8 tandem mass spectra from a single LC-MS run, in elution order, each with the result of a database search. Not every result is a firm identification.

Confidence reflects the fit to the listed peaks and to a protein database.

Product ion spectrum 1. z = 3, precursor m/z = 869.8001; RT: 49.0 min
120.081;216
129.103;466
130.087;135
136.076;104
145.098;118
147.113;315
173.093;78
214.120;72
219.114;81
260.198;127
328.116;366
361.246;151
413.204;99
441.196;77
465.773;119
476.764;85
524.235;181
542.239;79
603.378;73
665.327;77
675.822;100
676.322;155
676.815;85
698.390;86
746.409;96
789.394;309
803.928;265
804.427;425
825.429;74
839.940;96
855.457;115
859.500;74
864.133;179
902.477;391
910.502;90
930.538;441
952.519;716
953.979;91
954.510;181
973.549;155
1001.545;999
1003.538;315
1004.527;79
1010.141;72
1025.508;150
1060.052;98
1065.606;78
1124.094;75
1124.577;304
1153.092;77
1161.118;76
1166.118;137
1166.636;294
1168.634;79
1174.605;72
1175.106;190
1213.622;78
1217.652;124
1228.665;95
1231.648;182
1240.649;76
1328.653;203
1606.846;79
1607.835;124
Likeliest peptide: no confident match

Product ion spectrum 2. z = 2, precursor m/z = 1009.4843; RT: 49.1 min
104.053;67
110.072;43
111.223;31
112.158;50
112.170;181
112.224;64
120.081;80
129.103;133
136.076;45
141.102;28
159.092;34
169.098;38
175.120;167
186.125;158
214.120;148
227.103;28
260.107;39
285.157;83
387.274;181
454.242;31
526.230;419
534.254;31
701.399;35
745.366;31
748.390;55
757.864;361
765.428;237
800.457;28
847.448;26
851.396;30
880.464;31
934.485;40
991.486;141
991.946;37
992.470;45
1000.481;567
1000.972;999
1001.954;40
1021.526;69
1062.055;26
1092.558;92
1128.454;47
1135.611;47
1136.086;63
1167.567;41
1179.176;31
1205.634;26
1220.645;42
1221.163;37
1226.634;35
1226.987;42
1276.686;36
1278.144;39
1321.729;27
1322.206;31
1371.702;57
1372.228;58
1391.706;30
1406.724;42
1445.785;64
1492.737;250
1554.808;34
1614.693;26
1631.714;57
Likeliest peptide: unidentified

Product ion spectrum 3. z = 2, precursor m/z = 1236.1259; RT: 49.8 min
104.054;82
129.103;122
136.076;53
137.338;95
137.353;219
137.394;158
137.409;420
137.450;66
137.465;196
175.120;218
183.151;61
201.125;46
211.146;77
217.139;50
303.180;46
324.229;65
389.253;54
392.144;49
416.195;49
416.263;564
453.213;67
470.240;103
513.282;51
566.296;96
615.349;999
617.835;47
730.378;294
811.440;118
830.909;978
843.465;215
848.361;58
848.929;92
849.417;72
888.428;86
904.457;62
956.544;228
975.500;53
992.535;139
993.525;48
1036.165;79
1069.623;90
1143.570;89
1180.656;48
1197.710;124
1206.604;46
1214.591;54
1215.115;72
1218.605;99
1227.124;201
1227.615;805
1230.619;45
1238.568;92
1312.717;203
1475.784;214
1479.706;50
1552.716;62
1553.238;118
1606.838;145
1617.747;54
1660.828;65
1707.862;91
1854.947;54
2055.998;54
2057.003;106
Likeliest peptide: NAGGGLLLDASH(+15.99)DLEAAYRDLGAR [long shot]
Peaks accounted for:
104.054;82 = unknown
129.103;122 = unknown
136.076;53 = immonium Y
137.338;95 = unknown
137.353;219 = unknown
137.394;158 = unknown
137.409;420 = unknown
137.450;66 = unknown
137.465;196 = unknown
175.120;218 = y1
183.151;61 = unknown
201.125;46 = unknown
211.146;77 = unknown
217.139;50 = unknown
303.180;46 = y3
324.229;65 = unknown
389.253;54 = unknown
392.144;49 = unknown
416.195;49 = unknown
416.263;564 = y4
453.213;67 = b6-NH3
470.240;103 = b6
513.282;51 = y5-H2O
566.296;96 = b7-NH3
615.349;999 = unknown
617.835;47 = unknown
730.378;294 = unknown
811.440;118 = b9
830.909;978 = y15++
843.465;215 = unknown
848.361;58 = unknown
848.929;92 = unknown
849.417;72 = unknown
888.428;86 = y16++
904.457;62 = y8-NH3
956.544;228 = unknown
975.500;53 = y9-NH3
992.535;139 = y9
993.525;48 = unknown
1036.165;79 = unknown
1069.623;90 = unknown
1143.570;89 = y22++
1180.656;48 = unknown
1197.710;124 = unknown
1206.604;46 = unknown
1214.591;54 = unknown
1215.115;72 = unknown
1218.605;99 = unknown
1227.124;201 = p-H2O++
1227.615;805 = p-NH3++
1230.619;45 = unknown
1238.568;92 = unknown
1312.717;203 = unknown
1475.784;214 = unknown
1479.706;50 = b15
1552.716;62 = unknown
1553.238;118 = unknown
1606.838;145 = unknown
1617.747;54 = unknown
1660.828;65 = y15
1707.862;91 = unknown
1854.947;54 = unknown
2055.998;54 = b20
2057.003;106 = b20 isotope

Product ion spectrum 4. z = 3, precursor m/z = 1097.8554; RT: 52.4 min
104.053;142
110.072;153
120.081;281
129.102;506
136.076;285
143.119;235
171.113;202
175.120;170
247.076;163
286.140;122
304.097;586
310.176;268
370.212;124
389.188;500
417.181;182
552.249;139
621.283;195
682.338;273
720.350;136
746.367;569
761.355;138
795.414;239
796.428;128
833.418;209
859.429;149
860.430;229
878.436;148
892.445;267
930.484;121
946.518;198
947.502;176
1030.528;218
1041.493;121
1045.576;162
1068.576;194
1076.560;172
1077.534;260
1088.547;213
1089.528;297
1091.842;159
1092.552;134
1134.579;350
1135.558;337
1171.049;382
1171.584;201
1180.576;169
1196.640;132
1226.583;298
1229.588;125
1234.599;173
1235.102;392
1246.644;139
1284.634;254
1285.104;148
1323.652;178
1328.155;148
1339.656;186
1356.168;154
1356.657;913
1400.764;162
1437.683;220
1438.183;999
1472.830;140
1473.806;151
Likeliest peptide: MDGIYGSVQ(+0.98)ADSEEWERSGWLVIGSLDYK [long shot]
Peaks accounted for:
104.053;142 = immonium M
110.072;153 = unknown
120.081;281 = unknown
129.102;506 = y1-H2O
136.076;285 = immonium Y
143.119;235 = unknown
171.113;202 = unknown
175.120;170 = unknown
247.076;163 = b2
286.140;122 = internal-DGI
304.097;586 = b3
310.176;268 = y2
370.212;124 = unknown
389.188;500 = a4
417.181;182 = b4
552.249;139 = unknown
621.283;195 = unknown
682.338;273 = y6
720.350;136 = unknown
746.367;569 = unknown
761.355;138 = unknown
795.414;239 = y7
796.428;128 = unknown
833.418;209 = unknown
859.429;149 = unknown
860.430;229 = unknown
878.436;148 = unknown
892.445;267 = unknown
930.484;121 = unknown
946.518;198 = unknown
947.502;176 = unknown
1030.528;218 = unknown
1041.493;121 = unknown
1045.576;162 = unknown
1068.576;194 = unknown
1076.560;172 = unknown
1077.534;260 = y18++
1088.547;213 = unknown
1089.528;297 = unknown
1091.842;159 = p-H2O+++
1092.552;134 = unknown
1134.579;350 = unknown
1135.558;337 = unknown
1171.049;382 = unknown
1171.584;201 = unknown
1180.576;169 = unknown
1196.640;132 = unknown
1226.583;298 = y21-NH3++
1229.588;125 = unknown
1234.599;173 = unknown
1235.102;392 = y21++
1246.644;139 = unknown
1284.634;254 = y22++
1285.104;148 = unknown
1323.652;178 = unknown
1328.155;148 = y23++
1339.656;186 = unknown
1356.168;154 = unknown
1356.657;913 = y24++
1400.764;162 = unknown
1437.683;220 = unknown
1438.183;999 = y25++
1472.830;140 = unknown
1473.806;151 = unknown

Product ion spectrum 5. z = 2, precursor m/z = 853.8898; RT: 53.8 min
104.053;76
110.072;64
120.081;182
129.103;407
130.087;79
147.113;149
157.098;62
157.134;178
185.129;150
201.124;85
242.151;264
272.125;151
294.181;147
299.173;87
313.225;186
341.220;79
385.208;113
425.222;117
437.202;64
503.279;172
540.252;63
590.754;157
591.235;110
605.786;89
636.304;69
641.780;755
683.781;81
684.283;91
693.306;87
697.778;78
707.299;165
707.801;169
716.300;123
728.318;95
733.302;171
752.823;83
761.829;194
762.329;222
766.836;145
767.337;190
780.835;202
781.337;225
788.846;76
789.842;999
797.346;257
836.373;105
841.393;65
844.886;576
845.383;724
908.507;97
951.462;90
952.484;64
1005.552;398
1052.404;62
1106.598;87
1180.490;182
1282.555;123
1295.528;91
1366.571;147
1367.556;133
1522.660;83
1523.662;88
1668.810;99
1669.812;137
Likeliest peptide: none found

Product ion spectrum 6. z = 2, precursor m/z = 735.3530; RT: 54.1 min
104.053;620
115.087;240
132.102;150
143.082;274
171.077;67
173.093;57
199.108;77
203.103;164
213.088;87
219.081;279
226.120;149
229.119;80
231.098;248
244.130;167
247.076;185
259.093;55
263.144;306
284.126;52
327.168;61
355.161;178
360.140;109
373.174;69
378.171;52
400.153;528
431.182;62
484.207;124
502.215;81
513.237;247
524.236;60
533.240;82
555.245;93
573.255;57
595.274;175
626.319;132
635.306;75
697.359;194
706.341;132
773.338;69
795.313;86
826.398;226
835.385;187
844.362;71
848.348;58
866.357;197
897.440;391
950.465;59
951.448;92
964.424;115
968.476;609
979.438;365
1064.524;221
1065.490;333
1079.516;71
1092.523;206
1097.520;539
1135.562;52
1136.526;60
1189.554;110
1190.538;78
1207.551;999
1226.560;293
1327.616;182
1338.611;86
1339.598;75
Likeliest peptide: AATEEAAEALIDML and a sodium ion in place of a proton (+21.982 Da), position not fixed by the fragments [very likely]
Protein match: S-layer protein (slp, Q6M088)
Species: Methanococcus maripaludis
Peaks accounted for:
104.053;620 = immonium M
115.087;240 = a2
132.102;150 = y1
143.082;274 = b2
171.077;67 = unknown
173.093;57 = internal-AT
199.108;77 = unknown
203.103;164 = internal-TE-CO
213.088;87 = internal-TE-H2O
219.081;279 = unknown
226.120;149 = b3-H2O
229.119;80 = unknown
231.098;248 = internal-TE
244.130;167 = b3
247.076;185 = unknown
259.093;55 = internal-EE
263.144;306 = y2
284.126;52 = unknown
327.168;61 = unknown
355.161;178 = b4-H2O
360.140;109 = internal-TEE
373.174;69 = b4
378.171;52 = unknown
400.153;528 = y3
431.182;62 = internal-ATEE
484.207;124 = b5-H2O
502.215;81 = b5
513.237;247 = y4
524.236;60 = unknown
533.240;82 = unknown
555.245;93 = b6-H2O
573.255;57 = b6
595.274;175 = unknown
626.319;132 = y5
635.306;75 = unknown
697.359;194 = y6
706.341;132 = unknown
773.338;69 = b8
795.313;86 = unknown
826.398;226 = y7
835.385;187 = unknown
844.362;71 = unknown
848.348;58 = unknown
866.357;197 = unknown
897.440;391 = y8
950.465;59 = y9-H2O
951.448;92 = unknown
964.424;115 = unknown
968.476;609 = y9
979.438;365 = unknown
1064.524;221 = unknown
1065.490;333 = unknown
1079.516;71 = y10-H2O
1092.523;206 = unknown
1097.520;539 = y10
1135.562;52 = unknown
1136.526;60 = unknown
1189.554;110 = unknown
1190.538;78 = unknown
1207.551;999 = b12
1226.560;293 = y11
1327.616;182 = y12
1338.611;86 = unknown
1339.598;75 = unknown

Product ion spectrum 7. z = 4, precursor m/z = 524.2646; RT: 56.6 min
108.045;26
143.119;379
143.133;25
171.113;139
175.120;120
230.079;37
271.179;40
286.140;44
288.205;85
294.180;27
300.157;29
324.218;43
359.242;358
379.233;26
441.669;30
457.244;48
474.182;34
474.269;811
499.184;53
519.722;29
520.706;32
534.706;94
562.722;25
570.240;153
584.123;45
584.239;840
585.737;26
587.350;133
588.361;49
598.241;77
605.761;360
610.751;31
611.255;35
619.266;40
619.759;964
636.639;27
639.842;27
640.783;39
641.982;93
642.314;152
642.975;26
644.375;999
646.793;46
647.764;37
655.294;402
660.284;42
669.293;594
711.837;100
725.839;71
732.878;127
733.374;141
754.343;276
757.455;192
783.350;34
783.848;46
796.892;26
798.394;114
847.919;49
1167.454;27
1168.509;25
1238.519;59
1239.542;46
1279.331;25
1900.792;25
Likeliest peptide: AVDNVMGEIAEAVIGLDALR, carrying a calcium ion in place of two protons (+37.947 Da) at an undetermined site [very likely]
Protein match: Enolase (eno, Q72F92)
Species: Nitratidesulfovibrio vulgaris
Peaks accounted for:
108.045;26 = unknown
143.119;379 = a2
143.133;25 = unknown
171.113;139 = b2
175.120;120 = y1
230.079;37 = internal-DN
271.179;40 = y2-NH3
286.140;44 = b3
288.205;85 = y2
294.180;27 = y5++
300.157;29 = internal-GEI
324.218;43 = unknown
359.242;358 = y3
379.233;26 = y7++
441.669;30 = unknown
457.244;48 = y4-NH3
474.182;34 = unknown
474.269;811 = y4
499.184;53 = unknown
519.722;29 = unknown
520.706;32 = unknown
534.706;94 = unknown
562.722;25 = unknown
570.240;153 = unknown
584.123;45 = unknown
584.239;840 = unknown
585.737;26 = unknown
587.350;133 = y5
588.361;49 = unknown
598.241;77 = unknown
605.761;360 = unknown
610.751;31 = unknown
611.255;35 = unknown
619.266;40 = unknown
619.759;964 = unknown
636.639;27 = unknown
639.842;27 = y12++
640.783;39 = unknown
641.982;93 = unknown
642.314;152 = unknown
642.975;26 = unknown
644.375;999 = y6
646.793;46 = unknown
647.764;37 = unknown
655.294;402 = unknown
660.284;42 = unknown
669.293;594 = unknown
711.837;100 = unknown
725.839;71 = unknown
732.878;127 = y14++
733.374;141 = y14++ isotope
754.343;276 = unknown
757.455;192 = y7
783.350;34 = unknown
783.848;46 = unknown
796.892;26 = unknown
798.394;114 = y15++
847.919;49 = unknown
1167.454;27 = unknown
1168.509;25 = unknown
1238.519;59 = b12
1239.542;46 = unknown
1279.331;25 = unknown
1900.792;25 = unknown

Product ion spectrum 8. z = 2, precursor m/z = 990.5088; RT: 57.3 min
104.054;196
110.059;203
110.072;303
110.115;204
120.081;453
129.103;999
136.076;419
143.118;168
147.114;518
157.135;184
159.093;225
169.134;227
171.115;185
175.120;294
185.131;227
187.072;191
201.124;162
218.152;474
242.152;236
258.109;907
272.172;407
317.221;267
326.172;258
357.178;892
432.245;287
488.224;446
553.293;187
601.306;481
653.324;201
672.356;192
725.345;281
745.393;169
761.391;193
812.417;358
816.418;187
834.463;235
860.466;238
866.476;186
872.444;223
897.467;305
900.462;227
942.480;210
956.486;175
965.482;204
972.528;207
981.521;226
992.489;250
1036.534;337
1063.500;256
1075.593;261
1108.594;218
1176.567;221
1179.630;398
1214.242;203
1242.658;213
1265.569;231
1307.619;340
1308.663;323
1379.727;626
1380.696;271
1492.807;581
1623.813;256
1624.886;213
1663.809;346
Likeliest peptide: DAAVMLAEALEEIAVDVAK with a sodium ion in place of a proton (+21.982 Da) (unlocalised) [very likely]
Protein match: Archaeal histone B (HMmB, Q6LXK3)
Species: Methanococcus maripaludis
Peaks accounted for:
104.054;196 = immonium M
110.059;203 = unknown
110.072;303 = unknown
110.115;204 = unknown
120.081;453 = unknown
129.103;999 = y1-H2O
136.076;419 = unknown
143.118;168 = internal-AV-CO
147.114;518 = y1
157.135;184 = internal-LA-CO
159.093;225 = unknown
169.134;227 = unknown
171.115;185 = internal-AV
175.120;294 = unknown
185.131;227 = internal-LA
187.072;191 = b2
201.124;162 = y2-NH3
218.152;474 = y2
242.152;236 = internal-AAV
258.109;907 = b3
272.172;407 = unknown
317.221;267 = y3
326.172;258 = unknown
357.178;892 = b4
432.245;287 = unknown
488.224;446 = b5
553.293;187 = y5
601.306;481 = b6
653.324;201 = unknown
672.356;192 = b7
725.345;281 = unknown
745.393;169 = unknown
761.391;193 = unknown
812.417;358 = y15++
816.418;187 = unknown
834.463;235 = unknown
860.466;238 = unknown
866.476;186 = y8
872.444;223 = unknown
897.467;305 = y17++
900.462;227 = unknown
942.480;210 = unknown
956.486;175 = unknown
965.482;204 = unknown
972.528;207 = unknown
981.521;226 = p-H2O++
992.489;250 = unknown
1036.534;337 = unknown
1063.500;256 = unknown
1075.593;261 = unknown
1108.594;218 = y10
1176.567;221 = unknown
1179.630;398 = y11
1214.242;203 = unknown
1242.658;213 = unknown
1265.569;231 = unknown
1307.619;340 = unknown
1308.663;323 = y12
1379.727;626 = y13
1380.696;271 = unknown
1492.807;581 = y14
1623.813;256 = y15
1624.886;213 = unknown
1663.809;346 = b16

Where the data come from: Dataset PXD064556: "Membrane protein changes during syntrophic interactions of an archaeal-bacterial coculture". The study's record names Nitratidesulfovibrio vulgaris str. Hildenborough and Methanococcus maripaludis S2. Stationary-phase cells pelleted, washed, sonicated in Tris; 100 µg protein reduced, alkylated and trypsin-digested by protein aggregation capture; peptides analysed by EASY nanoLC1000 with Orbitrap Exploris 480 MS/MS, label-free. Sample conditions: material: whole cells; medium: CCMA medium, anaerobic, 37 °C; time: stationary phase. The peptides come from proteins digested with trypsin. Instrument: Orbitrap Exploris 480; fragmentation: HCD.